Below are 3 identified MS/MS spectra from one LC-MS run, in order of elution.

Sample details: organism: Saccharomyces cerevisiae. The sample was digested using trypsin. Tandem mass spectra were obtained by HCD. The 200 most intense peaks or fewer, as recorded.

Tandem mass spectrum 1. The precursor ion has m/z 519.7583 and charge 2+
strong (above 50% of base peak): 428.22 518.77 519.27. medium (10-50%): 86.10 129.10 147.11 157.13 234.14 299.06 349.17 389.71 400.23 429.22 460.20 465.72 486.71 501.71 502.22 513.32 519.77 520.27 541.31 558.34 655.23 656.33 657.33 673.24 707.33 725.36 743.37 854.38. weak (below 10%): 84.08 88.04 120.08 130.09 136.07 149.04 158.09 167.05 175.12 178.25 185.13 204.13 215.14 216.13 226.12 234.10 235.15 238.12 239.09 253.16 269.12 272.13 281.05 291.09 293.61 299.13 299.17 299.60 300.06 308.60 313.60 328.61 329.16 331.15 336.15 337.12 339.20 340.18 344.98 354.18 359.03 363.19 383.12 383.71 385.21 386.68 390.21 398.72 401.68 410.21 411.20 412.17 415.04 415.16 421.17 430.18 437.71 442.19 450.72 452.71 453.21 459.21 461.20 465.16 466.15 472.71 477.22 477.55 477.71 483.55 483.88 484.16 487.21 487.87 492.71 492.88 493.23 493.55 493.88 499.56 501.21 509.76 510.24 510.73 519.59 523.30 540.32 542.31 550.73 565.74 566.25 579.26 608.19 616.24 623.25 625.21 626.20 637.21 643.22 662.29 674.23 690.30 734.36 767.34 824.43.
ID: ALFQSESEK
Conf.: 90%
Mods: none
Error: -0.9 ppm
Stretches of unproven order: A1-L2, S5-E6, S7-E8
Assigned peaks: 147.11 is y1, 363.19 is y3, 579.26 is y5, 707.33 is y6, 854.38 is y7, 185.13 is b2, 129.10 is y1-H2O, 130.09 is y1-NH3, 690.30 is y6-NH3, 157.13 is a2, 84.08 is imm K-NH3, 86.10 is imm L/I, 120.08 is imm F

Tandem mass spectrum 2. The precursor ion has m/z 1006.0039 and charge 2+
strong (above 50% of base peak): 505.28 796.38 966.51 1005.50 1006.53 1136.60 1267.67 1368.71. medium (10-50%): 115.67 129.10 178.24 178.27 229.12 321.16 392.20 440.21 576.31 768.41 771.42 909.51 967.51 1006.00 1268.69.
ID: LDAGTNATMGIGLGYALAC[+71.0371]K
Conf.: 90%
Assigned peaks: 321.16 is y2, 392.20 is y3, 505.28 is y4, 576.31 is y5, 966.51 is y9, 1136.60 is y11, 1267.67 is y12, 1368.71 is y13, 229.12 is b2, 440.21 is b5-H2O, 1006.00 is precursor++, 967.51 is y9 M+1

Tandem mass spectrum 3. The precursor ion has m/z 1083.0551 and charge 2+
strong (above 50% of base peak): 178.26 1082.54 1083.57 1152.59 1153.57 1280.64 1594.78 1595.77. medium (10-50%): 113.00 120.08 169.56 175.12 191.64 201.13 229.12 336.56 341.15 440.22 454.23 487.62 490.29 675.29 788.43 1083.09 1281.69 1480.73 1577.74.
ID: DAVTALNSLQSNYANIMAIR
Conf.: 90%
Mods: none
Error: +0.5 ppm
Stretches of unproven order: D1-L6, S8-L9, S11-Y13, A14-I16, M17-I19
Assigned peaks: 175.12 is y1, 490.29 is y4, 788.43 is y7, 1152.59 is y10, 1280.64 is y11, 1480.73 is y13, 1594.78 is y14, 1577.74 is y14-NH3, 440.22 is b5-H2O